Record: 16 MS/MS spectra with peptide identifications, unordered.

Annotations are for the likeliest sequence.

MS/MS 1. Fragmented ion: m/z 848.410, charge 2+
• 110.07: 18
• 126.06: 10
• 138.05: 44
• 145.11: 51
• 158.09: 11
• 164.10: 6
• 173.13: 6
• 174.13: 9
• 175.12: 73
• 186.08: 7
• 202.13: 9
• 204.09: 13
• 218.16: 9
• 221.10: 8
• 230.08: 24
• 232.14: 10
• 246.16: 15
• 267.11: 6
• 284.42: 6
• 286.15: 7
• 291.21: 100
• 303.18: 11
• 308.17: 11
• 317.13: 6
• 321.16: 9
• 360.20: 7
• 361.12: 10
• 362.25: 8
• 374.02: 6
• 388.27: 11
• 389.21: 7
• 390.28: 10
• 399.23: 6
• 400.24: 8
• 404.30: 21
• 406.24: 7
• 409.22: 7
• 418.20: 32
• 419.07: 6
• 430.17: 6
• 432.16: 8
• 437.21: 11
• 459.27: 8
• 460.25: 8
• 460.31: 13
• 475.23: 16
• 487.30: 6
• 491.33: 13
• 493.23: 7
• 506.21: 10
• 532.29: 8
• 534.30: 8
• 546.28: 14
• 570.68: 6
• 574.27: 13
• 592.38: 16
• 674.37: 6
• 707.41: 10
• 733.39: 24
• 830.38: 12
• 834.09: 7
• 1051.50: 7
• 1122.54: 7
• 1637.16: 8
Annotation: y1 (291.21) | y2 (404.30) | y3 (491.33) | y4 (592.38) | y5 (707.41) | y8 (1051.50) | y9 (1122.54) | b1 (308.17) | b2 (437.21) | b3 (574.27) | a2 (409.22) | a3 (546.28) | immonium H (110.07) | tag ion (145.11)
Call: (+144.10)-YEHANDDDTSLK(+144.10)
Est. probability: 99%
Could also be: -

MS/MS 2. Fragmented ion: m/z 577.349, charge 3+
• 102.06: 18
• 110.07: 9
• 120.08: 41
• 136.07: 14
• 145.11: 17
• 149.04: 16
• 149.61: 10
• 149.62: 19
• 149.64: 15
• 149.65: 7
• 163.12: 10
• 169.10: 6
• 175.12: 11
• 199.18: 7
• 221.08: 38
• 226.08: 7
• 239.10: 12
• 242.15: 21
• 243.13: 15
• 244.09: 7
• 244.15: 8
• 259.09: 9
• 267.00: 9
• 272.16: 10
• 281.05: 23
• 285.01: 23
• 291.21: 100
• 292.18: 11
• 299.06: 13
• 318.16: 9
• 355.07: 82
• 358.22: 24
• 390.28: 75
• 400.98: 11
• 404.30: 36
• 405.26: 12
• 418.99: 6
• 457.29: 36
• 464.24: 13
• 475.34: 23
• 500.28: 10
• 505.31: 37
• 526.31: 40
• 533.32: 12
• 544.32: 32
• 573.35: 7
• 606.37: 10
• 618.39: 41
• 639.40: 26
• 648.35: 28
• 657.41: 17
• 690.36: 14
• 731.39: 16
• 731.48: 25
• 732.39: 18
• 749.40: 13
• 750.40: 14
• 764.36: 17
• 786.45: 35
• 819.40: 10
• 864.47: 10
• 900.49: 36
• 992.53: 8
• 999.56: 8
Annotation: y1 (291.21) | y2 (390.28) | y3 (505.31) | y4 (618.39) | y5 (731.48) | b3 (358.22) | b4 (457.29) | b5 (544.32) | b6 (657.41) | b7 (786.45) | b8 (900.49) | b9 (999.56) | y3-H2O^2 (244.15) | b5-H2O (526.31) | b6-H2O (639.40) | int EN-H2O (226.08) | int AAV (242.15) | int LE (243.13) | int EN (244.09) | immonium E (102.06) | tag ion (145.11)
Call: (+144.10)-AAAVSLENVLLDVK(+144.10)
Est. probability: 99%
Could also be: -

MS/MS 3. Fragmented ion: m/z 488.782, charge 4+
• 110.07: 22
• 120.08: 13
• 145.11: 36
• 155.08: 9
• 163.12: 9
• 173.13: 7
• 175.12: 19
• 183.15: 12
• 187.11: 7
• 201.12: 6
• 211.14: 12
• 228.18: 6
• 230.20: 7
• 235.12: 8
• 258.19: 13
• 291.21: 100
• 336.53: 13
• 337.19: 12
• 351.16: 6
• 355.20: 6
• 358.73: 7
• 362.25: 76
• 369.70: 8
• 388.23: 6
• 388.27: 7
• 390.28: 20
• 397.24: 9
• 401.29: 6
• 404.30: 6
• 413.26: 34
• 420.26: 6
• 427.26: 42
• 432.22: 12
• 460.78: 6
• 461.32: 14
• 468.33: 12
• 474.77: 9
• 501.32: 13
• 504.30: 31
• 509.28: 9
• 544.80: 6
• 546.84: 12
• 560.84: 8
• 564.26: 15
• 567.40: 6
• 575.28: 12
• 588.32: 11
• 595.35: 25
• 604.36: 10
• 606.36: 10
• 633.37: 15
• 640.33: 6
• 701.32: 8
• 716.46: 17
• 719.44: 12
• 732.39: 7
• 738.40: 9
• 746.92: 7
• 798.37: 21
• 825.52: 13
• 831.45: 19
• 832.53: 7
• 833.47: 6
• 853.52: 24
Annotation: y1 (291.21) | y2 (390.28) | b1 (258.19) | b5 (738.40) | b5^2 (369.70) | b7^2 (474.77) | b14^2 (831.45) | y3-NH3 (501.32) | b8-H2O^2 (509.28) | b9-H2O^2 (544.80) | b10-H2O^2 (588.32) | a1 (230.20) | immonium H (110.07) | tag ion (145.11)
Call: (+144.10)-LQQSHPLSASQIQVK(+144.10)
Est. probability: 90%
Could also be: -

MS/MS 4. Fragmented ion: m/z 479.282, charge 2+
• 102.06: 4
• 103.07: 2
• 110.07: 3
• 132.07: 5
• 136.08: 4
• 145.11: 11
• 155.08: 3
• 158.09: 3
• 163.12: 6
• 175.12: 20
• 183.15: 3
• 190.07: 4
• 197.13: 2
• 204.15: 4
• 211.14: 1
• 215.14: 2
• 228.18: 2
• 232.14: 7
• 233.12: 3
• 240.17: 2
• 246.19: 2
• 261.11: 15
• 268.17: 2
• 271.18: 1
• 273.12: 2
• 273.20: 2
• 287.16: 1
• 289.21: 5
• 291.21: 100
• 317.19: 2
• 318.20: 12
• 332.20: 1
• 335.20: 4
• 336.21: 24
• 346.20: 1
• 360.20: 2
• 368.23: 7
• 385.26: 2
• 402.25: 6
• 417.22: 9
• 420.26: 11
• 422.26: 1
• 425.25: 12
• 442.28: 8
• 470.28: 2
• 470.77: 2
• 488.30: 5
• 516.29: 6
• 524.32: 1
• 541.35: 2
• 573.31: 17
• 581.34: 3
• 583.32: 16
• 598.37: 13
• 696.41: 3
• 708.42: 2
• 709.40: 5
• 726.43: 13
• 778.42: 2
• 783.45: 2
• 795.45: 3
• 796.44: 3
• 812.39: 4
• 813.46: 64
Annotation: y1 (175.12) | y3 (385.26) | y4 (442.28) | y5 (541.35) | y5^2 (271.18) | y6 (598.37) | y7 (726.43) | b1 (232.14) | b2 (360.20) | b3 (417.22) | b4 (516.29) | b5 (573.31) | b7 (783.45) | y1-NH3 (158.09) | y3-NH3 (368.23) | y4-NH3 (425.25) | y5-NH3 (524.32) | y6-NH3 (581.34) | y7-NH3 (709.40) | a1 (204.15) | a2 (332.20) | a4 (488.30) | p-H2O^2 (470.28) | p-NH3^2 (470.77) | int GPI (268.17) | tag ion (145.11)
Call: (+144.10)-SQGVGPIR
Est. probability: 99%
Could also be: -

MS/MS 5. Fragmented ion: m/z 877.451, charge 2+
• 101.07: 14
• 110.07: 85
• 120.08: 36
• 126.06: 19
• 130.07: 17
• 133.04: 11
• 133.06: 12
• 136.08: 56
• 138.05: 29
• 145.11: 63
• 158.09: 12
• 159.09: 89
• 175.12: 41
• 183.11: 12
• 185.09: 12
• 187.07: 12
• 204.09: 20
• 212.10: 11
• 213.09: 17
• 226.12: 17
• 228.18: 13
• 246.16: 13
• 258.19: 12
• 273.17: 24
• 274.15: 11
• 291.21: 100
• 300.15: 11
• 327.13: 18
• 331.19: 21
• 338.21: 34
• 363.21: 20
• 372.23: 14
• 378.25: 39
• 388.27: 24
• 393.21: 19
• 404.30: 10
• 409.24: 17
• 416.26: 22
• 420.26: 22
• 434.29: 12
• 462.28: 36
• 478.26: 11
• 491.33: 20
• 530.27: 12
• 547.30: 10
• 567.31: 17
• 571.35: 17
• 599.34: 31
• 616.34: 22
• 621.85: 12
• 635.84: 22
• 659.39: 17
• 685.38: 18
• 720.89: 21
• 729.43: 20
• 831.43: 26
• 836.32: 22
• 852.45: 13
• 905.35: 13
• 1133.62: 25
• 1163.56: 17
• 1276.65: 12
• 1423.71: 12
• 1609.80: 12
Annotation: y1 (175.12) | y4 (547.30) | y9 (1163.56) | y10 (1276.65) | y11 (1423.71) | b1 (331.19) | b2 (478.26) | y1-NH3 (158.09) | y4-NH3 (530.27) | immonium Q (101.07) | immonium F (120.08) | immonium C(cam) (133.04) | immonium W (159.09) | tag ion (145.11)
Call: (+144.10)-WFLTC(+57.02)INQPQFR
Est. probability: 90%
Could also be: -

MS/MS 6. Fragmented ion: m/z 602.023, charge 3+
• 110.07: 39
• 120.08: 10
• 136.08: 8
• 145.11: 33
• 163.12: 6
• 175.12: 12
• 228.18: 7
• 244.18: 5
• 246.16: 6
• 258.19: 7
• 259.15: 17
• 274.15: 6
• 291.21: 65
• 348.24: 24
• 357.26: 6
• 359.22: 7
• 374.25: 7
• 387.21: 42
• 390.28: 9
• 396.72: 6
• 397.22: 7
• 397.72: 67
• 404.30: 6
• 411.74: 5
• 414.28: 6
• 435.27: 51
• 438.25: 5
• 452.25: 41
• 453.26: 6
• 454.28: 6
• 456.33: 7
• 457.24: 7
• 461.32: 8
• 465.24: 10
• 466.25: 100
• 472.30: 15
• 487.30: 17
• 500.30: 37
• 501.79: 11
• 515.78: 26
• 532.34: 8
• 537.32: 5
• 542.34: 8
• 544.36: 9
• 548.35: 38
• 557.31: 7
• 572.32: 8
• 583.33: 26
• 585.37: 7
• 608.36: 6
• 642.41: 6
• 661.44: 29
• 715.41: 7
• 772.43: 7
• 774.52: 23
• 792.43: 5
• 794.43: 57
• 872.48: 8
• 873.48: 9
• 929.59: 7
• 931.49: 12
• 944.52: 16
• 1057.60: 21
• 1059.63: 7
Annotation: y1 (291.21) | y2 (348.24) | y3 (435.27) | y4 (548.35) | y5 (661.44) | y6 (774.52) | b2 (532.34) | b4 (794.43) | b4^2 (397.72) | b5 (931.49) | b5^2 (466.25) | b6^2 (515.78) | b7^2 (572.32) | b5-H2O^2 (457.24) | int DHVI (465.24) | immonium H (110.07) | immonium F (120.08) | tag ion (145.11)
Call: (+144.10)-K(+144.10)DFDHVILLSGK(+144.10)
Est. probability: 90%
Could also be: -

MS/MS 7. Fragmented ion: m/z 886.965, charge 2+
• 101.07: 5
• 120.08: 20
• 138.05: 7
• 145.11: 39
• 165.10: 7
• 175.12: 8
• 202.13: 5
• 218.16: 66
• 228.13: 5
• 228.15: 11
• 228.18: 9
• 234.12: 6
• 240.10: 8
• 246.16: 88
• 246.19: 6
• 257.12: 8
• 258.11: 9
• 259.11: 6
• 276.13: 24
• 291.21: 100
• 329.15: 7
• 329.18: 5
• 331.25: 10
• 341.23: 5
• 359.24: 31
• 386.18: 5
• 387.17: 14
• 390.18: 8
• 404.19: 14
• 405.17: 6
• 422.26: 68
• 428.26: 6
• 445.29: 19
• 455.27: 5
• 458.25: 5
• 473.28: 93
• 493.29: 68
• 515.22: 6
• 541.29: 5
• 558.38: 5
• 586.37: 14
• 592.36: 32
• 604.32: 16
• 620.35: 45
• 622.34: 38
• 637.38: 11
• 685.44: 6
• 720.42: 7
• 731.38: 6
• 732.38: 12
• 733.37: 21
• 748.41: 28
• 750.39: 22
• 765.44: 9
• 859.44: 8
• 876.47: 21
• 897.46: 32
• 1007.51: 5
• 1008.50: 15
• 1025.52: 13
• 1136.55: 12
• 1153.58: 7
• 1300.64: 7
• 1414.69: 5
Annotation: y1 (291.21) | y2 (422.26) | y3 (493.29) | y4 (622.34) | y5 (750.39) | y6 (897.46) | y7 (1025.52) | y8 (1153.58) | y9 (1300.64) | y10 (1414.69) | b1 (246.16) | b2 (359.24) | b3 (473.28) | b4 (620.35) | b5 (748.41) | b6 (876.47) | y4-H2O (604.32) | y5-H2O (732.38) | y5-NH3 (733.37) | y7-H2O (1007.51) | y7-NH3 (1008.50) | y8-NH3 (1136.55) | b2-H2O (341.23) | b3-H2O (455.27) | b5-NH3 (731.38) | b6-NH3 (859.44) | a1 (218.16) | a2 (331.25) | a3 (445.29) | a4 (592.36) | a5 (720.42) | int IN (228.13) | int QE-H2O (240.10) | int QQ (257.12) | int QE (258.11) | int FQ (276.13) | int QEA (329.15) | int FQE-H2O (387.17) | int NFQ (390.18) | int FQQ (404.19) | int FQE (405.17) | immonium Q (101.07) | immonium F (120.08) | tag ion (145.11)
Call: (+144.10)-TINFQQFQEAMK(+144.10)
Est. probability: 99%
Could also be: -

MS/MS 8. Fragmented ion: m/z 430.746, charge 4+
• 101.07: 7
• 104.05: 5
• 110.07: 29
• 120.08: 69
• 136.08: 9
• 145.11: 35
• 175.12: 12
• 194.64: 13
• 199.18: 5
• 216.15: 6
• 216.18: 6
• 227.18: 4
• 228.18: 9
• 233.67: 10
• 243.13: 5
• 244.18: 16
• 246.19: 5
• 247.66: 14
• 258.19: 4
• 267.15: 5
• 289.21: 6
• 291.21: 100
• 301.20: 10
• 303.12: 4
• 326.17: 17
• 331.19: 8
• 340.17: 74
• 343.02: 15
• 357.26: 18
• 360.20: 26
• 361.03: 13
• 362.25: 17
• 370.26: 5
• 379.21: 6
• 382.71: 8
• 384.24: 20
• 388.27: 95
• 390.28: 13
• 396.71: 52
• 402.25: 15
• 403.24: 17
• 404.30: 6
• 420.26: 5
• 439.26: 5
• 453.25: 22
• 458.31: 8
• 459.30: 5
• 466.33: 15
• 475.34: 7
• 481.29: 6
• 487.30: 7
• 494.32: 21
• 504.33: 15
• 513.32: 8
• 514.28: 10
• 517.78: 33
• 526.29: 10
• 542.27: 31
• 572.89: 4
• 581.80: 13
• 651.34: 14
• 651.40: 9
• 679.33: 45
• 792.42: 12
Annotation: y1 (291.21) | y2 (388.27) | y2^2 (194.64) | y3 (459.30) | b1 (216.15) | b2 (379.21) | b3 (542.27) | b4 (679.33) | b4^2 (340.17) | b5 (792.42) | b5^2 (396.71) | b6^2 (453.25) | b7^2 (517.78) | b8^2 (581.80) | y2-H2O (370.26) | a3 (514.28) | a4 (651.34) | int LL-CO (199.18) | int LL (227.18) | int LE (243.13) | immonium Q (101.07) | immonium H (110.07) | immonium Y (136.08) | tag ion (145.11)
Call: (+144.10)-AYYHLLEQVAPK(+144.10)
Est. probability: 99%
Could also be: -

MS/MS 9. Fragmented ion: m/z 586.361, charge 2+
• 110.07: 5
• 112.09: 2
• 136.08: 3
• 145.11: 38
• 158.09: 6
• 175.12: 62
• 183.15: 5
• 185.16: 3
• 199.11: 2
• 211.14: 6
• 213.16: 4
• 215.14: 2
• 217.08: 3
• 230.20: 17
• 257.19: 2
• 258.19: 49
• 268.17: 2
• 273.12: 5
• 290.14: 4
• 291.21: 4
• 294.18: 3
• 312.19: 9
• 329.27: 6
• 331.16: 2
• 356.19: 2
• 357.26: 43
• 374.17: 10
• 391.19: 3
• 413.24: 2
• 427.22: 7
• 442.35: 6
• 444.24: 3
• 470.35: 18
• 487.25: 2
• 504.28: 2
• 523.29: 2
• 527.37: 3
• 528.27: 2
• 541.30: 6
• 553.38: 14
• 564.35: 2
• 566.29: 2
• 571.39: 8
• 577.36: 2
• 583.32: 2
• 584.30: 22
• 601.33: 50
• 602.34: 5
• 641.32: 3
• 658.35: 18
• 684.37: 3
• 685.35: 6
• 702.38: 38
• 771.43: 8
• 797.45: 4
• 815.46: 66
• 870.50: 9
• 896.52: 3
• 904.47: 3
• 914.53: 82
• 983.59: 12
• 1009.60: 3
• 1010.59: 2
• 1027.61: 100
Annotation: y1 (175.12) | y2 (290.14) | y3 (391.19) | y4 (504.28) | y5 (601.33) | y6 (702.38) | y7 (815.46) | y8 (914.53) | b1 (258.19) | b2 (357.26) | b3 (470.35) | b4 (571.39) | y1-NH3 (158.09) | y2-NH3 (273.12) | y3-NH3 (374.17) | y4-NH3 (487.25) | y5-H2O (583.32) | y5-NH3 (584.30) | y6-H2O (684.37) | y6-NH3 (685.35) | y7-H2O (797.45) | y8-H2O (896.52) | b4-H2O (553.38) | a1 (230.20) | a2 (329.27) | a3 (442.35) | p-H2O^2 (577.36) | int PL-CO (183.15) | int VI-CO (185.16) | int TP (199.11) | int PL (211.14) | int VI (213.16) | int IT (215.14) | int TD (217.08) | int ITP-H2O (294.18) | int ITP (312.19) | int TPLT (413.24) | int PLTD (427.22) | immonium R-NH3 (112.09) | tag ion (145.11)
Call: (+144.10)-LVITPLTDR
Est. probability: 99%
Could also be: -

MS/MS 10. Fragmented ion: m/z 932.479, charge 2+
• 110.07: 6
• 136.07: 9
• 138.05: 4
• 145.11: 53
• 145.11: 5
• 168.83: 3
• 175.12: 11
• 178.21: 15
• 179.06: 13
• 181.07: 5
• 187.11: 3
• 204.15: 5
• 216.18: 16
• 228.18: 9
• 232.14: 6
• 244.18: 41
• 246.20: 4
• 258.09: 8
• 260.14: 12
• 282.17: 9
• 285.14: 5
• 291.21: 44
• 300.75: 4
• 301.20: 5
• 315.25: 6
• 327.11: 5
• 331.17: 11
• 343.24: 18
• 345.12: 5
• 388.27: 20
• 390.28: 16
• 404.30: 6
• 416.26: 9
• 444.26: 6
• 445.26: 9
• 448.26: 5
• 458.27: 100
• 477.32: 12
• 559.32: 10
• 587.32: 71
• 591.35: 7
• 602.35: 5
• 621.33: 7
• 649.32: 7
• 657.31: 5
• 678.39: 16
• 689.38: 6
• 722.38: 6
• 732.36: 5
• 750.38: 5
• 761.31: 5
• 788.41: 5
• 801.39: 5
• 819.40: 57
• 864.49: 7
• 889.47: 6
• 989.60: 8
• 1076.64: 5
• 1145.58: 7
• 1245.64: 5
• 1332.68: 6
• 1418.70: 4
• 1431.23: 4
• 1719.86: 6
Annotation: y1 (291.21) | y2 (390.28) | y3 (477.32) | y4 (591.35) | y5 (678.39) | y7 (864.49) | b1 (282.17) | b4 (649.32) | y12-NH3 (1418.70) | b5-H2O (732.36) | a4 (621.33) | immonium H (110.07) | immonium Y (136.07) | tag ion (145.11)
Call: (+144.10)-HFGYTSYSVSNSVK(+144.10)
Est. probability: 99%
Could also be: -

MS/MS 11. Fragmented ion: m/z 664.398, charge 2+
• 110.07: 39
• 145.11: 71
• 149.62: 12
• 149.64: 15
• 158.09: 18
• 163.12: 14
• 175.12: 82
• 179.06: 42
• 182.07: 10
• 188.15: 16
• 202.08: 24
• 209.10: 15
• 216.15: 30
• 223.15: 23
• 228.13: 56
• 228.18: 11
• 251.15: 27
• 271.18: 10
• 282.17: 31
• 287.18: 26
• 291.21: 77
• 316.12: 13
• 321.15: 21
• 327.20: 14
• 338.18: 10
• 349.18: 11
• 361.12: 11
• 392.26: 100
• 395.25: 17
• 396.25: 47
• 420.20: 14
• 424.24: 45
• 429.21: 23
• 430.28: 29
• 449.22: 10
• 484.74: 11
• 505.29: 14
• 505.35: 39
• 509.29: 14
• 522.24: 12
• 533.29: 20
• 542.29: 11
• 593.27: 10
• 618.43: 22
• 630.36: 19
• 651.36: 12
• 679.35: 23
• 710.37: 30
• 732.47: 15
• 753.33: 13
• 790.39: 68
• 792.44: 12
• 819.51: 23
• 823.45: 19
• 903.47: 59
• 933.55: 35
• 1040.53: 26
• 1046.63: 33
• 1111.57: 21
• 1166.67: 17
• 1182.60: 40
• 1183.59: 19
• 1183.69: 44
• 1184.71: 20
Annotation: y1 (291.21) | y2 (392.26) | y3 (505.35) | y4 (618.43) | y5 (732.47) | y6 (819.51) | y7 (933.55) | y8 (1046.63) | b1 (282.17) | b2 (395.25) | b3 (509.29) | b5 (710.37) | b6 (823.45) | int NSN (316.12) | int LNSN (429.21) | immonium H (110.07) | tag ion (145.11)
Call: (+144.10)-HLNSNLITK(+144.10)
Est. probability: 99%
Could also be: -

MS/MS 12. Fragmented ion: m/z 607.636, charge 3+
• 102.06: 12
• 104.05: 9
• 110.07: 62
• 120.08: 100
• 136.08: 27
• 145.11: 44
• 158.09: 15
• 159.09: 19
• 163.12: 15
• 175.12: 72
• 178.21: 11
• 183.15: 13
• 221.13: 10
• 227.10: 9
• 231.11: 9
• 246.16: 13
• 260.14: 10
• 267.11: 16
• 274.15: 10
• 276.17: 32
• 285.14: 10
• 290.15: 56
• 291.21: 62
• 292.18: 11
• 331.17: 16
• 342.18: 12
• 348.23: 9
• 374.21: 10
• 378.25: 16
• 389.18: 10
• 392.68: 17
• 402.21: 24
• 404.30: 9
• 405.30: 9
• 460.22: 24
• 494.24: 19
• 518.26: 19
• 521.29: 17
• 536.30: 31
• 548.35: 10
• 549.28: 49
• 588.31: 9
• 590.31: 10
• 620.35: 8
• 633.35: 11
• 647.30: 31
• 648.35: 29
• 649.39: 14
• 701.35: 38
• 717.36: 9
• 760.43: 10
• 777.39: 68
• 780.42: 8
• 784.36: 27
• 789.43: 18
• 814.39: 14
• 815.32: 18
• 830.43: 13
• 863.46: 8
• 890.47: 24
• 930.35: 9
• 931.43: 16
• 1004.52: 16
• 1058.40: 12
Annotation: y1 (175.12) | y2 (290.15) | y4 (518.26) | y5 (647.30) | y6 (784.36) | y6^2 (392.68) | y7 (931.43) | b1 (274.15) | b2 (331.17) | b3 (402.21) | b4 (549.28) | b5 (648.35) | b6 (777.39) | b7 (890.47) | y1-NH3 (158.09) | a1 (246.16) | a3 (374.21) | a4 (521.29) | a5 (620.35) | int HE (267.11) | int FH (285.14) | immonium E (102.06) | immonium H (110.07) | immonium F (120.08) | tag ion (145.11)
Call: (+144.10)-EGAFVELFHEIDDR
Est. probability: 99%
Could also be: -

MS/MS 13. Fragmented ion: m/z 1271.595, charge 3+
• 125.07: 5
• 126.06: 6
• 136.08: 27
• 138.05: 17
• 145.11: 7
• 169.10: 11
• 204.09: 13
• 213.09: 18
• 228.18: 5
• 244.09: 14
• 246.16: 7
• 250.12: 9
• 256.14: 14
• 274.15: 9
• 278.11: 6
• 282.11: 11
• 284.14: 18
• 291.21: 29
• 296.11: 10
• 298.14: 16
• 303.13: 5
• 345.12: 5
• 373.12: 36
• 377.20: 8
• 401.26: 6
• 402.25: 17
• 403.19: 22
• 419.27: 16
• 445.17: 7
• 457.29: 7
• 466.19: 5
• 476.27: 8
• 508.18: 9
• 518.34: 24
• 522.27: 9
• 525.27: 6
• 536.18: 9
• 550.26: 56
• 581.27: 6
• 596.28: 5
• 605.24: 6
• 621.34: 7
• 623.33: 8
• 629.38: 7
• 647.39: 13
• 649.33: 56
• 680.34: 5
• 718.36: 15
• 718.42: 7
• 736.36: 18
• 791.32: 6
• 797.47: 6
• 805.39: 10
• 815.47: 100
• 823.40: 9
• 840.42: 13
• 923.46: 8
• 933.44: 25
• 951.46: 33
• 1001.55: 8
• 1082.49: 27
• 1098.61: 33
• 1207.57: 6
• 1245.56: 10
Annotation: y1 (291.21) | y2 (419.27) | y3 (518.34) | y4 (647.39) | y5 (718.42) | y6 (815.47) | y7 (1001.55) | y8 (1098.61) | b1 (274.15) | b2 (403.19) | b3 (550.26) | b4 (649.33) | b5 (736.36) | b6 (823.40) | b7 (951.46) | b8 (1082.49) | b9 (1245.56) | y2-H2O (401.26) | y2-NH3 (402.25) | y4-H2O (629.38) | y6-H2O (797.47) | b6-H2O (805.39) | b7-H2O (933.44) | a1 (246.16) | a3 (522.27) | a4 (621.34) | a7 (923.46) | int PA (169.10) | int PD (213.09) | int DQ (244.09) | int NY-CO (250.12) | int PW-CO (256.14) | int NY (278.11) | int PW (284.14) | int PAE (298.14) | int SSQ (303.13) | int PDC(+57.02) (373.12) | int YSTN (466.19) | int PAEVQ (525.27) | int PDC(+57.02)Y (536.18) | int PWPAE (581.27) | int PWPAEV (680.34) | immonium Y (136.08) | tag ion (145.11)
Call: (+144.10)-EEFVSSQMYSTNYDQILPDC(+57.02)YPWPAEVQK(+144.10)
Est. probability: 99%
Could also be: -

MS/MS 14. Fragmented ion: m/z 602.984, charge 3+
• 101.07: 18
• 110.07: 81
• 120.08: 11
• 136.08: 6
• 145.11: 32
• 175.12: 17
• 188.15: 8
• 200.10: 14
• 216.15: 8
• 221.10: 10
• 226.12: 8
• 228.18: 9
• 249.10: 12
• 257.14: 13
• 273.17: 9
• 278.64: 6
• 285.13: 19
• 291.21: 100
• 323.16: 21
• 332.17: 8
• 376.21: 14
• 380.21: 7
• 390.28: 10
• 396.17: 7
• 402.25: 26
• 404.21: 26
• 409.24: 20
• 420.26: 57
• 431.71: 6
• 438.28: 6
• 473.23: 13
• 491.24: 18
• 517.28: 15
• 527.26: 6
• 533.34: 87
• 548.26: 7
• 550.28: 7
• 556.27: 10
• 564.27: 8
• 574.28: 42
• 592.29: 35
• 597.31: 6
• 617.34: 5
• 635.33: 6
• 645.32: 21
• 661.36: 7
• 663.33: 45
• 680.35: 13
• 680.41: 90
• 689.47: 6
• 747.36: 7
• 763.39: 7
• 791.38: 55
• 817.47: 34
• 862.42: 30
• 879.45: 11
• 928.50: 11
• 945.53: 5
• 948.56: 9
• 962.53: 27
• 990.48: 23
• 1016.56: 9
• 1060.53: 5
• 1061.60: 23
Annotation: y1 (291.21) | y2 (420.26) | y3 (533.34) | y4 (680.41) | y5 (817.47) | y5^2 (409.24) | y6 (945.53) | y7 (1016.56) | b1 (216.15) | b2 (273.17) | b3 (404.21) | b4 (491.24) | b5 (592.29) | b6 (663.33) | b7 (791.38) | b8 (862.42) | b9 (990.48) | b10^2 (564.27) | y2-H2O (402.25) | y6-NH3 (928.50) | b4-H2O (473.23) | b5-H2O (574.28) | b6-H2O (645.32) | a1 (188.15) | a3 (376.21) | a6 (635.33) | a7 (763.39) | p-NH3^3 (597.31) | int AQ (200.10) | int HF-CO (257.14) | int HF (285.13) | int HFLE (527.26) | immonium Q (101.07) | immonium H (110.07) | immonium F (120.08) | tag ion (145.11)
Call: (+144.10)-AGMSTAQAQHFLEK(+144.10)
Est. probability: 99%
Could also be: -

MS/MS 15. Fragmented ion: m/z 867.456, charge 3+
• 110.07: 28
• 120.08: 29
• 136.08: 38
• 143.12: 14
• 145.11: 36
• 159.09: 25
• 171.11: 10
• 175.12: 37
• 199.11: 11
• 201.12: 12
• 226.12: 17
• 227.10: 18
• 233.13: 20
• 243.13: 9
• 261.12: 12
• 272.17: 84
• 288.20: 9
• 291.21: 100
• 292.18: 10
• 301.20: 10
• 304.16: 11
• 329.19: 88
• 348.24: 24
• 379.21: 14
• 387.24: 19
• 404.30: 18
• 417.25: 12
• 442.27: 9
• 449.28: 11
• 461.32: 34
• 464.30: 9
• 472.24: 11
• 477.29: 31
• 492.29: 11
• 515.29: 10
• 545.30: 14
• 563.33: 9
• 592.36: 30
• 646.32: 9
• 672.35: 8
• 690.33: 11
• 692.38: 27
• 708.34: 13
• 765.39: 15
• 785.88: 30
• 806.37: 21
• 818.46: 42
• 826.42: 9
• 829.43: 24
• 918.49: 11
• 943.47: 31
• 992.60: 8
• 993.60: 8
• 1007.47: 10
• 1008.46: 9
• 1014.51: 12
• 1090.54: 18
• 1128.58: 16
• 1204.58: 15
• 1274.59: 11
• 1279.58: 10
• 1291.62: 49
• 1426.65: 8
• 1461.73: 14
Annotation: y1 (291.21) | y2 (404.30) | y3 (461.32) | y4 (592.36) | y6 (818.46) | y14^2 (918.49) | b1 (292.18) | b2 (379.21) | b3 (492.29) | b4 (563.33) | b6 (765.39) | b12^2 (785.88) | a3 (464.30) | immonium F (120.08) | immonium Y (136.08) | tag ion (145.11)
Call: (+144.10)-FSIASDYRLEEDVLPEMGIK(+144.10)
Est. probability: 99%
Could also be: -

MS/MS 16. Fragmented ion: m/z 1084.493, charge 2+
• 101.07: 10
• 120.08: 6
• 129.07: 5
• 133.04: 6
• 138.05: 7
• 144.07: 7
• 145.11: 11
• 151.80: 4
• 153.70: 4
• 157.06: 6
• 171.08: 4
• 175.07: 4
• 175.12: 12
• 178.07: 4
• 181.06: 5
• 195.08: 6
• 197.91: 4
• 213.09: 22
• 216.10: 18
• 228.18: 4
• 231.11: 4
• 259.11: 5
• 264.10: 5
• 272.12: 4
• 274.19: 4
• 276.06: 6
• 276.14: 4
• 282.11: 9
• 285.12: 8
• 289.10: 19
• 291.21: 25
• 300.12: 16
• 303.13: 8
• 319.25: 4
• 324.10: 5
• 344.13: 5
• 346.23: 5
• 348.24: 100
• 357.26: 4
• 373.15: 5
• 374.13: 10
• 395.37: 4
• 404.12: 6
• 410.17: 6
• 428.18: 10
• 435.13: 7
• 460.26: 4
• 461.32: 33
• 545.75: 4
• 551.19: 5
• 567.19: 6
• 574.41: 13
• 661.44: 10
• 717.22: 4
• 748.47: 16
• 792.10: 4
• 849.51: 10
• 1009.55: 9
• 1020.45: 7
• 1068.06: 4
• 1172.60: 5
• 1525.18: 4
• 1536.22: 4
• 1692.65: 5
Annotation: y1 (291.21) | y2 (348.24) | y3 (461.32) | y4 (574.41) | y5 (661.44) | y6 (748.47) | y7 (849.51) | y8 (1009.55) | y9 (1172.60) | b1 (144.07) | y1-NH3 (274.19) | b2-H2O (213.09) | b3-H2O (300.12) | b4-H2O (428.18) | int SS-H2O (157.06) | int SS (175.07) | int SQ (216.10) | int DC(+57.02) (276.06) | int SSQ-H2O (285.12) | int C(+57.02)Q (289.10) | int SSQ (303.13) | int YC(+57.02) (324.10) | int DC(+57.02)Q (404.12) | int QFDC(+57.02) (551.19) | int DC(+57.02)QY (567.19) | immonium Q (101.07) | immonium F (120.08) | immonium C(cam) (133.04) | tag ion (145.11)
Call: (+42.01)-TSSQFDC(+57.02)QYC(+57.02)TSSLIGK(+144.10)
Est. probability: 99%
Could also be: -

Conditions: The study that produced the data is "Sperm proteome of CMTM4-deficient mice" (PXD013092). Sample species: Mus musculus. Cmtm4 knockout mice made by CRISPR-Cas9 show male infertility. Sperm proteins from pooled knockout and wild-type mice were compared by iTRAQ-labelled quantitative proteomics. The sample: material: sperm; itraq mix: Cmtm4 knockout and wild type. The sample was digested using trypsin. Spectra were acquired on Q Exactive.